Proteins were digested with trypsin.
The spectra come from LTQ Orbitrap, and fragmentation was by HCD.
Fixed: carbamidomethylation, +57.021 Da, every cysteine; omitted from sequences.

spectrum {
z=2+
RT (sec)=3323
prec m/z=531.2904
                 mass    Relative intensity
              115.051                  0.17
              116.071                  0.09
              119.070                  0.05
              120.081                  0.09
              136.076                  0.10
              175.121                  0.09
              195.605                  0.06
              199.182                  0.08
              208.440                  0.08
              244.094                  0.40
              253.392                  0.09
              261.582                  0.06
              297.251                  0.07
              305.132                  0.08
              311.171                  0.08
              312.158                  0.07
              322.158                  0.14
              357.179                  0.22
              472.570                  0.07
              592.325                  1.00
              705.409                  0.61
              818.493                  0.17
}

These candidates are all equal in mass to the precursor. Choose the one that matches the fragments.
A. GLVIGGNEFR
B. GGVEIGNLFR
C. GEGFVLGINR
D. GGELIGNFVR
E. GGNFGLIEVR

Answer: D
Matched fragment ions of the b and y series: 1 for A, 2 for B, 3 for C, 7 for D and 2 for E.

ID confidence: confident
Peak identities: 175.121 y1, 592.325 y5, 705.409 y6, 818.493 y7, 115.051 b2, 244.094 b3, 357.179 b4, 120.081 immonium F